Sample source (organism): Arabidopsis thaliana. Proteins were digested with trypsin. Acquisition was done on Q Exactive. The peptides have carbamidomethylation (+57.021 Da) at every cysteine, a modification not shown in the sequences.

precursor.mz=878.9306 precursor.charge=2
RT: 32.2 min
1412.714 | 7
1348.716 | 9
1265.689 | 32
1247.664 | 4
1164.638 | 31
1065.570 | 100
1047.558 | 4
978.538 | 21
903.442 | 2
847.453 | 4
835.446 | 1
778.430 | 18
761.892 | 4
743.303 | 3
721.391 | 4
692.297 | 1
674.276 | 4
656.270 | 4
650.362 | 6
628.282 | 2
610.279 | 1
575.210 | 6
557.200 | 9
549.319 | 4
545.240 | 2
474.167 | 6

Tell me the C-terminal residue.
That is arginine (R).

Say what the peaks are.
ion	m/z
y5	549.319
y6	650.362
y7	721.391
y8	778.430
y10	978.538
y11	1065.570
y12	1164.638
y13	1265.689
y14	1412.714
b6	692.297
y11-H2O	1047.558
y13-H2O	1247.664
y14-CH4SO	1348.716
y15-H2O(2+)	761.892
b4-H2O	474.167
b5-H2O	575.210
b6-H2O	674.276

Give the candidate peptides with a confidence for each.
ESQM[+15.9949]TVSVTGATGFIGR, secure, 99%

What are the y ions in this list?
y5, y6, y7, y8, y10, y11, y12, y13 and y14.

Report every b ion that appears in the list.
b6.